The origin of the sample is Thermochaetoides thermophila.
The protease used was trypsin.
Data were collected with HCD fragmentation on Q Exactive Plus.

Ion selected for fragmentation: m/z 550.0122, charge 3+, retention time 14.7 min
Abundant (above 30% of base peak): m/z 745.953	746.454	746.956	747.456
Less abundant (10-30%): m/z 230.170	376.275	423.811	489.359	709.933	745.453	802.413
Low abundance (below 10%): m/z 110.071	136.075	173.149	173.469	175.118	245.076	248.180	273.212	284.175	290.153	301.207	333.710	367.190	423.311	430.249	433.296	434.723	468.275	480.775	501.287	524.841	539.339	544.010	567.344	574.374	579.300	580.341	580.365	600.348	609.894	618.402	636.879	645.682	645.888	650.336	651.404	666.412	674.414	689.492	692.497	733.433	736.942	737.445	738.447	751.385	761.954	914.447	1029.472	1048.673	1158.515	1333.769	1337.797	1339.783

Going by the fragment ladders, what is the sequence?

For precursor m/z 550.0122 and charge 3+: neutral mass 1647.015 Da.

The y ions, taken from the C-terminus, build up from water plus a proton (19.018):
y1 376.275: +357.257 = K(+229.16)
y2 489.359: +113.084 = L/I
y ion 1048.673: +559.314 = a gap that this step does not resolve
Remainder from the last y ion to MH+: 599.35 = a gap that this step does not resolve

The b-ion series, read from the N-terminus, with a start of 1.007 (one proton):
b1 301.207: +300.200 = A with the terminal +229.16
b2 430.249: +129.042 = E
b3 501.287: +71.038 = A
b4 600.348: +99.061 = V
b6 802.413: +202.065 = a mass that would fit A + M, or D + S
From the final b ion to the whole peptide (MH+ minus water): 827.60 = a gap that this step does not resolve

From b 802.413, y 489.359 and the neutral mass: 357.26 = K(+229.16)

Result: (tmt)-AEAV[202.065]K(tmt)LK(tmt), incomplete where a mass is shown. L stands for leucine or isoleucine, which have the same mass.

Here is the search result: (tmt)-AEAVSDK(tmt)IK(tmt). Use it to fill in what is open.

SD accounts for the 202.065 gap (calc. 202.059).
Total: 1647.018 Da calculated, 1647.015 Da from the precursor.

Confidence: 99%
Peak identities: 376.275 (y1 +K(tmt)) | 489.359 (y2 +I) | 423.811 (y3^2 +K(tmt)) | 1048.673 (y5 +SD) | 524.841 (y5^2) | 574.374 (y6^2 +V) | 609.894 (y7^2 +A) | 674.414 (y8^2 +E) | 301.207 (b1 +(tmt)-A) | 430.249 (b2 +E) | 501.287 (b3 +A) | 600.348 (b4 +V) | 802.413 (b6 +SD) | 580.341 (b7^2 +K(tmt)) | 636.879 (b8^2 +I) | 273.212 (a1) | 544.010 (precursor-H2O^3) | 230.170 (tag ion)